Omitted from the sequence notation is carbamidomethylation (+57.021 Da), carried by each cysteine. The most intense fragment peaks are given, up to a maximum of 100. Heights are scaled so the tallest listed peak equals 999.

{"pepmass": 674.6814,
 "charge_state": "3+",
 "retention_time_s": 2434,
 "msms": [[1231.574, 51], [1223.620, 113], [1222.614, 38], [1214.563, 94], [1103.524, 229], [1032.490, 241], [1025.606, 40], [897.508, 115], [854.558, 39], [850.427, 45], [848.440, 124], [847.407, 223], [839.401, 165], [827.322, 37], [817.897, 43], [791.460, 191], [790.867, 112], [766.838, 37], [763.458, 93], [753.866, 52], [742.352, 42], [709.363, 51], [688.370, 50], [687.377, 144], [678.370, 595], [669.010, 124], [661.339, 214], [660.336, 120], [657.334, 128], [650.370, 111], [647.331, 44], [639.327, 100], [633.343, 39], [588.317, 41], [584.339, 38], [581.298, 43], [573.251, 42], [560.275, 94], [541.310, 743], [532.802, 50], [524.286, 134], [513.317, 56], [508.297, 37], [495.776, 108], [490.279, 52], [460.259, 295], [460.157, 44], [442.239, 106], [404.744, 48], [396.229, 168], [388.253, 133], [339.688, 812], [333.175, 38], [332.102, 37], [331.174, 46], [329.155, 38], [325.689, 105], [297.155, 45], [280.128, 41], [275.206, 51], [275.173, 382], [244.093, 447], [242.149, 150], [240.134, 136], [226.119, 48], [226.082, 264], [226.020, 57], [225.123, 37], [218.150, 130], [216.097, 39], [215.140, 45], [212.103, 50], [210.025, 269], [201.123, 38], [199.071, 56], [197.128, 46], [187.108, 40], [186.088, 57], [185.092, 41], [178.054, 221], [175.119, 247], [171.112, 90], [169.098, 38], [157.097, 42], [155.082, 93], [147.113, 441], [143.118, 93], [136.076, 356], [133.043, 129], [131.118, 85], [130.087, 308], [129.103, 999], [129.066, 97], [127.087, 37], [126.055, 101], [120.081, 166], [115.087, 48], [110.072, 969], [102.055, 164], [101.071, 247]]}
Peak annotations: 147.113 = y1 +K | 218.150 = y2 +A | 275.173 = y3 +G | 388.253 = y4 +I | 687.377 = y7 +GNQ | 847.407 = y8 +C | 1032.490 = y10 +GQ | 1103.524 = y11 +A | 1231.574 = y12 +Q | 329.155 = b2 +[+43.0058]-RE | 442.239 = b3 +I | 541.310 = b4 +V | 678.370 = b5 +H | 339.688 = b5++ | 791.460 = b6 +I | 396.229 = b6++ | 460.259 = b7++ +Q | 495.776 = b8++ +A | 524.286 = b9++ +G | 588.317 = b10++ +Q | 753.866 = b13++ +CGN | 817.897 = b14++ +Q | 129.103 = y1-H2O | 130.087 = y1-NH3 | 201.123 = y2-NH3 | 1214.563 = y12-NH3 | 661.339 = b5-NH3 | 331.174 = b5-NH3++ | 513.317 = a4 | 650.370 = a5 | 763.458 = a6 | 669.010 = p-NH3+++ | 129.066 = int. AG | 143.118 = int. IG-CO | 171.112 = int. IG | 186.088 = int. GQ | 242.149 = int. IQ | 332.102 = int. CGN | 101.071 = imm Q | 102.055 = imm E | 110.072 = imm H | 133.043 = imm C(cam)
Proposed peptide: [+43.0058]-REIVHIQAGQCGNQIGAK - tentative, 50% / [+43.0058]-REIVHLQAGQCGNQIGAK - tentative, 50%
The I/L forms fit the peaks equally well.
Precursor neutral mass: 2021.022 Da

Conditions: Source species: Homo sapiens. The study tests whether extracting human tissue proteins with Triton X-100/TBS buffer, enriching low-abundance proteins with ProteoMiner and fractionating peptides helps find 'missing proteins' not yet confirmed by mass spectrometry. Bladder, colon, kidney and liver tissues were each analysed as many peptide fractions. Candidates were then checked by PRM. Recorded for this sample: material: colon tissue; method: LC-MS/MS, Q Exactive HF. Proteins were cut into peptides with trypsin. The spectra were recorded with HCD fragmentation.